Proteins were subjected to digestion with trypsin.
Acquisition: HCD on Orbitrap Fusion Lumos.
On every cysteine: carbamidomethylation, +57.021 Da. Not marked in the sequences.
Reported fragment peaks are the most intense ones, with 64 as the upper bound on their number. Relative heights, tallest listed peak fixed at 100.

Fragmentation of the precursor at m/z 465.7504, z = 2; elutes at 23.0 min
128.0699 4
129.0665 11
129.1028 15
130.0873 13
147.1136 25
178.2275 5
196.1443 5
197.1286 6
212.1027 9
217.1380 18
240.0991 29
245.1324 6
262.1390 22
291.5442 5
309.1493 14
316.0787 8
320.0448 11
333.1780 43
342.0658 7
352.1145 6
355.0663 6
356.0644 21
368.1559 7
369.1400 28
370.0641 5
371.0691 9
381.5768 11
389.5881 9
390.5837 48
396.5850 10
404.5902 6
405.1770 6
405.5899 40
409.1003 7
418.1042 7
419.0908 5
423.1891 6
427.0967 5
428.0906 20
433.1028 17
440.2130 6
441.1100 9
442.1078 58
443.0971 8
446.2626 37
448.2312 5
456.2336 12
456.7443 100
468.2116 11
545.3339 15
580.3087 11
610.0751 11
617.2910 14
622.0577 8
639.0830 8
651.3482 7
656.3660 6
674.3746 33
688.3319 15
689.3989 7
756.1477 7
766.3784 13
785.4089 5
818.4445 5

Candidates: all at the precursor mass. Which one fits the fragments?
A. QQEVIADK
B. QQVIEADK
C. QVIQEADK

Which one? A, QQEVIADK. How many b and y ions does each candidate match? 6 for A, 4 for B and 3 for C.

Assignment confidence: 0.99
Annotated peaks: 147.11 = y1, 262.14 = y2, 333.18 = y3, 446.26 = y4, 545.33 = y5, 674.37 = y6, 129.10 = y1-H2O, 130.09 = y1-NH3, 656.37 = y6-H2O, 785.41 = y7-NH3, 240.10 = b2-NH3, 368.16 = b3-H2O, 369.14 = b3-NH3, 468.21 = b4-NH3, 580.31 = b5-H2O, 651.35 = b6-H2O, 766.38 = b7-H2O, 456.74 = p-H2O^2